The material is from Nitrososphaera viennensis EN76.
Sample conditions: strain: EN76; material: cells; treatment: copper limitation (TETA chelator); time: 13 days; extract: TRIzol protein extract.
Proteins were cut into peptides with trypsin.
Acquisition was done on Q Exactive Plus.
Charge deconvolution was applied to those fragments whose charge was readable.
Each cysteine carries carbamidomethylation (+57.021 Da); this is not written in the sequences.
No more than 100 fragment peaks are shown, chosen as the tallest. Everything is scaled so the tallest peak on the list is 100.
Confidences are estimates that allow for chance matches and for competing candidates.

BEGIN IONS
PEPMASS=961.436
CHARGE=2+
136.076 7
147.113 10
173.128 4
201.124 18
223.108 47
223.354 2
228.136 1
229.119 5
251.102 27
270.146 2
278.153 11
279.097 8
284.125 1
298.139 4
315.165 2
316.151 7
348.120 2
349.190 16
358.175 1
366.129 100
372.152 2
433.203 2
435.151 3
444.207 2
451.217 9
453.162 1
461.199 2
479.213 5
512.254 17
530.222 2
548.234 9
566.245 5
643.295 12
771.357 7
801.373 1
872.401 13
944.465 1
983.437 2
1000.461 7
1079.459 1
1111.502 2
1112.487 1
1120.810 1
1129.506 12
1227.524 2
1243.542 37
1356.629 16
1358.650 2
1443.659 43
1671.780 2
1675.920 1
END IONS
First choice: SYDISLNEQTQMYAMK
Reliability: 99%
Modifications: none
Theoretical neutral mass: 1920.8598 Da
Protein: Uncharacterized protein (NVIE_004790, A0A060HH45)
Location: 12-27
Residues whose order the peaks leave open: S1-Y2
Assigned peaks: y1 = 147.113 | y2 = 278.153 | y3 = 349.190 | y4 = 512.254 | y5 = 643.295 | y6 = 771.357 | y7 = 872.401 | y8 = 1000.461 | y9 = 1129.506 | y10 = 1243.542 | y11 = 1356.629 | y12 = 1443.659 | y14 = 1671.780 | b2 = 251.102 | b3 = 366.129 | b4 = 479.213 | b5 = 566.245 | y8-17 = 983.437 | b3-18 = 348.120 | b4-18 = 461.199 | b5-18 = 548.234 | a2 = 223.108 | a4 = 451.217 | int. IS-28 = 173.128 | int. IS = 201.124 | int. LN = 228.136 | int. DI = 229.119 | int. YD = 279.097 | int. DIS-18 = 298.139 | int. SLN = 315.165 | int. DIS = 316.151 | int. NEQ = 372.152 | int. SLNE = 444.207 | Y immonium = 136.076